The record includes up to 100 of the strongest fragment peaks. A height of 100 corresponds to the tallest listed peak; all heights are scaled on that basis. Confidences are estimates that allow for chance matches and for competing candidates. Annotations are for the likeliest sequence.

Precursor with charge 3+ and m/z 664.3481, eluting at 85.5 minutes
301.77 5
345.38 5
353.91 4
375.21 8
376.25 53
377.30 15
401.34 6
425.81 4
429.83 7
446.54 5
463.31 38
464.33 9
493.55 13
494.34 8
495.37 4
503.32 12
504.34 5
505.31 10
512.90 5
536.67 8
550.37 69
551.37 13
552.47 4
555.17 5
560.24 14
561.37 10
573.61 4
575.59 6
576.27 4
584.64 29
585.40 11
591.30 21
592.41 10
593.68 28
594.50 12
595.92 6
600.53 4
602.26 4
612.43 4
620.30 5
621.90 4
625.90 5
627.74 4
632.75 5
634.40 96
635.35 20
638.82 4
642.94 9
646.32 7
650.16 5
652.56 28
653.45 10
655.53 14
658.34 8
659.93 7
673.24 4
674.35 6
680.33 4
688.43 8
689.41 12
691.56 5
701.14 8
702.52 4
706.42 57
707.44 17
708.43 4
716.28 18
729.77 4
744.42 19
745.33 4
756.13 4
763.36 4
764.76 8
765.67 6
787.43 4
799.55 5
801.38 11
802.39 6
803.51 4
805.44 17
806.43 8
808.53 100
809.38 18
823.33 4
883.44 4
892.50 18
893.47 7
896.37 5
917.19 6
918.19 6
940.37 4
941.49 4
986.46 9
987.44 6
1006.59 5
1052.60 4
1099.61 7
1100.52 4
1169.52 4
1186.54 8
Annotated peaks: 808.53: b13^2 | 634.40: b10-H2O^2 | 550.37: b8^2 | 706.42: y4 | 376.25: y1 | 463.31: y2 | 593.68: b9^2 | 591.30: y3 | 892.50: y6 | 707.44: y4 isotope | 805.44: y5 | 377.30: y1 isotope | 503.32: y7^2 | 689.41: y4-NH3 | 801.38: b5 or y13^2 | 505.31: b2 | 592.41: y3 isotope | 464.33: y2 isotope | 986.46: b7 | 806.43: y5 isotope | 688.43: y4-H2O | 658.34: precursor-H2O^3 | 1186.54: b9 | 701.14: b11^2 | 1099.61: b8 | 659.93: y10^2 | 893.47: y6 isotope | 595.92: y9^2 | 987.44: b7 isotope | 673.24: b4 | 787.43: y5-H2O | 1100.52: b8 isotope | 602.26: b3
Interpretation: [+229.1629]-C[+57.0215]DPAQGQLSVDQSK[+229.1629]
Posterior probability: 99%
Could also be: none found
Mods: a TMT 6/10/11-plex tag on the N-terminus, carbamidomethylation on C1 and a TMT 6/10/11-plex tag on K14; Formula: C77[13C]8H141N21[15N]2O29S; Precursor error: +1.5 ppm; Intensity explained: 58%; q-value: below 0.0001; Order not fixed by the main ion series: C1-D2, G6-Q7

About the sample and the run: Sample species: Homo sapiens. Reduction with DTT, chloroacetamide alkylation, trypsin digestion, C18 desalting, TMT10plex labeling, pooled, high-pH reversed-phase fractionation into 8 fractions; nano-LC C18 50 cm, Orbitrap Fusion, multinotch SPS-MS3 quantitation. The digesting enzyme was trypsin. The peptide ions were fragmented by CID; the mass spectrometer was Orbitrap Fusion. MS2 resolution: low (0.5 m/z tolerance).